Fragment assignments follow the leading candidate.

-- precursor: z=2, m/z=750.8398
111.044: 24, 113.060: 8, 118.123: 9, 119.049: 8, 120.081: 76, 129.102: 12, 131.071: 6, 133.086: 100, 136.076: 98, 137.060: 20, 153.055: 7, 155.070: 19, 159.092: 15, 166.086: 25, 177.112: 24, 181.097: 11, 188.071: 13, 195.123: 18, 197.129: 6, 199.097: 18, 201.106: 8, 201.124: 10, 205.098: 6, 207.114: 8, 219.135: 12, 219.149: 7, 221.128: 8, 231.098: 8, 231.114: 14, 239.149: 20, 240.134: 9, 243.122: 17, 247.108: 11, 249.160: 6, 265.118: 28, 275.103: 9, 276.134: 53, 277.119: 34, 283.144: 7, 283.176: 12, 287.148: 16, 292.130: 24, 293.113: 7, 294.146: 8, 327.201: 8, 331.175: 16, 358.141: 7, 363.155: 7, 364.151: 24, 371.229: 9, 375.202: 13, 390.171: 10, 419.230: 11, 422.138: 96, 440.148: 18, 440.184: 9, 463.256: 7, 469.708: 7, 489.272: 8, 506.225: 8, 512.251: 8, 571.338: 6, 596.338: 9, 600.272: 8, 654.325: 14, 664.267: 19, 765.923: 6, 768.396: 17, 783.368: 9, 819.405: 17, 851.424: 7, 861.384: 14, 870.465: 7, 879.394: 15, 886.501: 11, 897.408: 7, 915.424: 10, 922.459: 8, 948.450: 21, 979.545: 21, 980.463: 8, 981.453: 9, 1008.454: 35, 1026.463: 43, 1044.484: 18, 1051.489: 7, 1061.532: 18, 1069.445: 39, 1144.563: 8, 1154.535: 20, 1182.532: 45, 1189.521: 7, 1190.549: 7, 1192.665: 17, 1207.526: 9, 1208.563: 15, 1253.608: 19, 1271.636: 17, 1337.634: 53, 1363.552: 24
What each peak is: 166.09 y1 +F; 294.15 y2 +Q; 819.41 y6; 948.45 y7 +E; 1061.53 y8 +L; 1208.56 y9 +M[Oxidation]; 293.11 b2 +EY; 440.15 b3 +M[Oxidation]; 897.41 b7; 1044.48 b8 +F; 1207.53 b9 +Y; 276.13 y2-H2O; 277.12 y2-NH3; 440.18 y3-NH3; 1144.56 y9-CH4SO; 1190.55 y9-H2O; 275.10 b2-H2O; 422.14 b3-H2O; 664.27 b5-H2O; 879.39 b7-H2O; 1026.46 b8-H2O; 1189.52 b9-H2O; 265.12 a2; 371.23 int(LEK); 390.17 int(M[Oxidation]LE); 120.08 Imm-F; 136.08 Imm-Y
Top hit: EYM[Oxidation]LEKSFYQF
P(correct): 99%
PTMs: oxidation on M3 | Formula: C71H97N13O21S | Monoisotopic mass: 1499.6643 Da | Error: +0.5 ppm | Share of listed intensity explained: 39% | Bond coverage: 8 of 10 | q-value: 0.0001 | Organism: Homo sapiens | Precursor neutral mass: 1499.665 Da | Residues the ladder does not order: E1-Y2, K6-S7

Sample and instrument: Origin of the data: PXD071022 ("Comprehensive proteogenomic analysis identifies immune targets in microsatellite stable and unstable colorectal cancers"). Sample origin: Homo sapiens. Sample details: material: primary tumor tissue (sigmoid colon); clinical group: colon adenocarcinoma; extract: HLA class I peptides (W6/32 immunoprecipitation). The peptides were measured without protease digestion. Source instrument: Orbitrap Ascend.